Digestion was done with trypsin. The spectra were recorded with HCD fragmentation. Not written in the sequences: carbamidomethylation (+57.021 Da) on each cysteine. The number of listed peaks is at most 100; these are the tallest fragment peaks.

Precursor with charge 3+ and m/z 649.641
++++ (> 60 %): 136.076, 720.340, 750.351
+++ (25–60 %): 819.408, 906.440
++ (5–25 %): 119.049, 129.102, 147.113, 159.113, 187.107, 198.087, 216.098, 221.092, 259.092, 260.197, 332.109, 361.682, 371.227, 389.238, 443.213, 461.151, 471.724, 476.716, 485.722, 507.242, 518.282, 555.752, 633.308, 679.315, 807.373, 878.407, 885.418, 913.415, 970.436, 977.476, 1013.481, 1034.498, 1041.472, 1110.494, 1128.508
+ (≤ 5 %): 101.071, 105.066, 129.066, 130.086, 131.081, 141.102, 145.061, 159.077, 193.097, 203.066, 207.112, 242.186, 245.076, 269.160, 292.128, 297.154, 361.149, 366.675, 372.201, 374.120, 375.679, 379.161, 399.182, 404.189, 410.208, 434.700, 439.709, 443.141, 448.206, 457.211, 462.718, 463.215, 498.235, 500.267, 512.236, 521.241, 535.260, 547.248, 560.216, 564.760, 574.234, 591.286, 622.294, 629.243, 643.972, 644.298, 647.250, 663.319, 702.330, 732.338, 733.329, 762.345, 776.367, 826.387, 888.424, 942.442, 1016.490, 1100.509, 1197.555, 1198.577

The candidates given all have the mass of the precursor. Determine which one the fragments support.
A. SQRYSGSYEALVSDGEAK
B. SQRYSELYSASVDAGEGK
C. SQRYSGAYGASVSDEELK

Answer C: SQRYSGAYGASVSDEELK.

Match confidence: very high, 99%
Peaks accounted for:
mz,ion
147.113,y1
260.197,y2
389.238,y3
518.282,y4
633.308,y5
720.340,y6
819.408,y7
410.208,y7 2+
906.440,y8
977.476,y9
1034.498,y10
1197.555,y11
663.319,y13 2+
216.098,b2
372.201,b3
535.260,b4
622.294,b5
679.315,b6
750.351,b7
375.679,b7 2+
913.415,b8
457.211,b8 2+
970.436,b9
485.722,b9 2+
1041.472,b10
521.241,b10 2+
1128.508,b11
564.760,b11 2+
129.102,y1-H2O
130.086,y1-NH3
242.186,y2-H2O
371.227,y3-H2O
500.267,y4-H2O
702.330,y6-H2O
888.424,y8-H2O
1016.490,y10-H2O
198.087,b2-H2O
732.338,b7-H2O
733.329,b7-NH3
366.675,b7-H2O 2+
448.206,b8-H2O 2+
476.716,b9-H2O 2+
512.236,b10-H2O 2+
1110.494,b11-H2O
555.752,b11-H2O 2+
885.418,a8
942.442,a9
1013.481,a10
1100.509,a11
129.066,int(GA)
131.081,int(AS-CO)
145.061,int(SG)
159.077,int(AS)
159.113,int(SV-CO)
187.107,int(SV)
193.097,int(YG-CO)
203.066,int(SD)
221.092,int(YG)
245.076,int(DE)
259.092,int(EE)
292.128,int(GAY)
332.109,int(SDE)
374.120,int(DEE)
379.161,int(YSGA)
461.151,int(SDEE)
101.071,Q immonium
136.076,Y immonium